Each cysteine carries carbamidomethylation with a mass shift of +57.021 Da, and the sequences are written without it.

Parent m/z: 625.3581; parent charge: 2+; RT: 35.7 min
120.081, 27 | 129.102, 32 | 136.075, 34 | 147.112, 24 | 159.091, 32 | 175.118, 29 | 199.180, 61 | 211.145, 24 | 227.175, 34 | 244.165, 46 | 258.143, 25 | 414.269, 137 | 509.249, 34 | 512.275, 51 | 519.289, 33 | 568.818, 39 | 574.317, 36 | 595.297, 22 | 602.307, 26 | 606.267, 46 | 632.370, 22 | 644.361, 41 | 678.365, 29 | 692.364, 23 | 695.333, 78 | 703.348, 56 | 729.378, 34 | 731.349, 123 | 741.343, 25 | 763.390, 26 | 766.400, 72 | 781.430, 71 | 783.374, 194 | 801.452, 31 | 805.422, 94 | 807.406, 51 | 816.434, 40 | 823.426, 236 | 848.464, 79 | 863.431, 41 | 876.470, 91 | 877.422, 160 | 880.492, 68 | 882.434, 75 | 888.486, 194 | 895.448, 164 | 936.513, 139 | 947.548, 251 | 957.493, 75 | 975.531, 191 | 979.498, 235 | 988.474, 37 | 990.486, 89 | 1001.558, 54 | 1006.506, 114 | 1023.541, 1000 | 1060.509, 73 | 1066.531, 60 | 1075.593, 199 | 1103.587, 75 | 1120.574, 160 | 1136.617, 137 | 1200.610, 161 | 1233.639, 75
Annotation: y10 = 1023.541, a10 = 947.548, y8 = 823.426, b10 = 975.531, y9 = 936.513, y11 = 1136.617, y10-NH3 = 1006.506, y8-H2O = 805.422, b9 = 876.470, b11 = 1103.587, y7 = 766.400, a2 = 199.180, y10++ = 512.275, y11++ = 568.818, b2 = 227.175, y1-H2O = 129.102, y2-NH3 = 258.143, y1 = 147.112, y6-NH3 = 692.364
Putative IDs:
1. LLSLGGLEAVQK, carrying a sodium ion in place of a proton (+21.982 Da) at an undetermined site (90%)
Observed mass: 1248.702 Da

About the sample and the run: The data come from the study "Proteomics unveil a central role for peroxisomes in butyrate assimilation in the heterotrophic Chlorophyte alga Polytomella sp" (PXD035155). The sample analysed here came from Polytomella sp. SAG 198.80. Experimental condition: strain: SAG 198.80; material: cells; medium: HBP medium with butyrate (1 gC/L); time: exponential growth phase. Digestion: trypsin. For these measurements the instrument was Q Exactive HF.